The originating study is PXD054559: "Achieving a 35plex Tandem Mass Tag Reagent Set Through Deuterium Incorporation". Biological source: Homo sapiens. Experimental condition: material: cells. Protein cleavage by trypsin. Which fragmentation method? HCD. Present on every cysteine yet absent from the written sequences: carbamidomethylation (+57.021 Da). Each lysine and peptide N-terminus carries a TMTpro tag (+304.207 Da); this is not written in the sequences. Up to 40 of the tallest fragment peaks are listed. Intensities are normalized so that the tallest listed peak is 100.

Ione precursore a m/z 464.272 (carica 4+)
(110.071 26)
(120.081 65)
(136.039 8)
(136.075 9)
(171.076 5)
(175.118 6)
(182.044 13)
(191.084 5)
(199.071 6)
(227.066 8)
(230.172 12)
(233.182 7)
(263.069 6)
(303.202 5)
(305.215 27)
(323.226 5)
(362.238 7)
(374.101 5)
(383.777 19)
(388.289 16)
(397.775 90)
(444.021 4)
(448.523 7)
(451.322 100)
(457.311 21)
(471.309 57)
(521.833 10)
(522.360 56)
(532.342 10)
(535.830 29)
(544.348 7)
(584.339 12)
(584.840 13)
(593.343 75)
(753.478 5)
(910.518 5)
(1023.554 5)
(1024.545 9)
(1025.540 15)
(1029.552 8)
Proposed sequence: GKFEDM(ox)AK (prob. 99%)
Calculated monoisotopic mass: 1853.0539 Da
Share of listed intensity explained: 67%
Stretches of unproven order: none
Peak identities: 451.32 [y1]; 522.36 [y2]; 362.24 [b1]; 397.78 [b2^2]; 471.31 [b3^2]; 535.83 [b4^2]; 593.34 [b5^2]; 584.34 [b5-H2O^2]; 263.07 [internal DM(ox)]; 120.08 [immonium F]; 305.22 [cleaved tag]; 584.84 [b5-H2O^2 iso1]